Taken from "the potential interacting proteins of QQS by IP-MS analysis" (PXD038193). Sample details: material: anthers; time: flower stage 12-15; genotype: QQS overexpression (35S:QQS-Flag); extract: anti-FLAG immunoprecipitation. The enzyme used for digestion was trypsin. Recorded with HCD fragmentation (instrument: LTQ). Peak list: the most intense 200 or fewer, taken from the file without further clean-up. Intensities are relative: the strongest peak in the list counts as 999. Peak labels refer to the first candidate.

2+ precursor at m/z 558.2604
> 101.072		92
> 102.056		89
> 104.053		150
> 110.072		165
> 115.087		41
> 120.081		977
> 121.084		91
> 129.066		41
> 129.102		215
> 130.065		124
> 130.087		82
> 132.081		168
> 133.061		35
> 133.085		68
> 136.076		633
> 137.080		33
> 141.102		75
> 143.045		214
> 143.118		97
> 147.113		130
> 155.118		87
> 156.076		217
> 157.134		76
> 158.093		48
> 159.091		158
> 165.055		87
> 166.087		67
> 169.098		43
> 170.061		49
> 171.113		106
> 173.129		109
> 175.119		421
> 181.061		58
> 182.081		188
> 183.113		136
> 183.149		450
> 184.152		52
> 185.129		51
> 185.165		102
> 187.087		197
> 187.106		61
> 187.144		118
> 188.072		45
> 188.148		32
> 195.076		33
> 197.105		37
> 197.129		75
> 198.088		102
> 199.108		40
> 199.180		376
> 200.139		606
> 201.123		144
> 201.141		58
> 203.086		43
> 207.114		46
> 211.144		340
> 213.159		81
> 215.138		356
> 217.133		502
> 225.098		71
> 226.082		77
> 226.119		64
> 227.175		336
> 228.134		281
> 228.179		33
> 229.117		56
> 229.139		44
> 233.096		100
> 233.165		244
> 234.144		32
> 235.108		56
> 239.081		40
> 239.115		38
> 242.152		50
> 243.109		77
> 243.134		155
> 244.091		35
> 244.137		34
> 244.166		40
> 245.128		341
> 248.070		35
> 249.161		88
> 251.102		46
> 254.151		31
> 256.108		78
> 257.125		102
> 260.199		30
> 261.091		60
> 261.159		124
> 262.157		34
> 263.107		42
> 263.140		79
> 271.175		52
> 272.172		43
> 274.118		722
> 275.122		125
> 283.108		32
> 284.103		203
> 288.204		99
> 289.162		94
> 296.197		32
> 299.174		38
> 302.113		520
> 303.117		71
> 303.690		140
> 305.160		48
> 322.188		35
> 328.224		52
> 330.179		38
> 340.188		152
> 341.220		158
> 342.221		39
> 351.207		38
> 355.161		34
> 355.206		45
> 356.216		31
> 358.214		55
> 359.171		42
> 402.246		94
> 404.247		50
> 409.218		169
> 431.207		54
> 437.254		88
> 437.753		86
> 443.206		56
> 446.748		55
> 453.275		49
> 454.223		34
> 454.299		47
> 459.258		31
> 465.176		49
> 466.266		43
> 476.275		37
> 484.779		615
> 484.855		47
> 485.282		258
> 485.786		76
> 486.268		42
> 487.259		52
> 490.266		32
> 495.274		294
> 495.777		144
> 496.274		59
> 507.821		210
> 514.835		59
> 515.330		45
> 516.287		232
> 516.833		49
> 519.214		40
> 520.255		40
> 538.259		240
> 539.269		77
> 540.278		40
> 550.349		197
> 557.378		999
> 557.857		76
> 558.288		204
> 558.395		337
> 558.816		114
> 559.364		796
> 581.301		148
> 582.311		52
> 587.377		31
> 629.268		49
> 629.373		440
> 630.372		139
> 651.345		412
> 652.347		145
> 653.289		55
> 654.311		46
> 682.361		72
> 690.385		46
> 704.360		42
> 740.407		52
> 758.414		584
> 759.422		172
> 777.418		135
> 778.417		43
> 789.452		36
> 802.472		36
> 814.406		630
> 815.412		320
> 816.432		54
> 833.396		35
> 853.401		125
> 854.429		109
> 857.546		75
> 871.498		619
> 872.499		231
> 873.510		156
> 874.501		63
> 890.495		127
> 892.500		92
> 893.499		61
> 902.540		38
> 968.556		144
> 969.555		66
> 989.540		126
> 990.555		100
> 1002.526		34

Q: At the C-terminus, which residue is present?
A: Arginine, R.

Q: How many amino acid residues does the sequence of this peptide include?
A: The peptide has 8 residues.

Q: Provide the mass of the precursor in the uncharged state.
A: Result 1114.506 Da; calc: (m/z − 1.00728) × 2.

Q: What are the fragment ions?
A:
m/z 175.119: y_1
m/z 322.188: y_2
m/z 409.218: y_3
m/z 538.259: y_4
m/z 651.345: y_5
m/z 814.406: y_6
m/z 302.113: b_2
m/z 465.176: b_3
m/z 158.093: y_1-NH3
m/z 305.160: y_2-NH3
m/z 284.103: b_2-H2O
m/z 274.118: a_2
m/z 102.056: immonium E
m/z 120.081: immonium F
m/z 136.076: immonium Y
m/z 159.091: immonium W
m/z 121.084: immonium F M+1
m/z 137.080: immonium Y M+1
m/z 275.122: a_2 M+1
m/z 303.117: b_2 M+1
m/z 652.347: y_5 M+1
m/z 815.412: y_6 M+1

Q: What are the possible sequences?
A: {"DWYLESFR": "near certain"}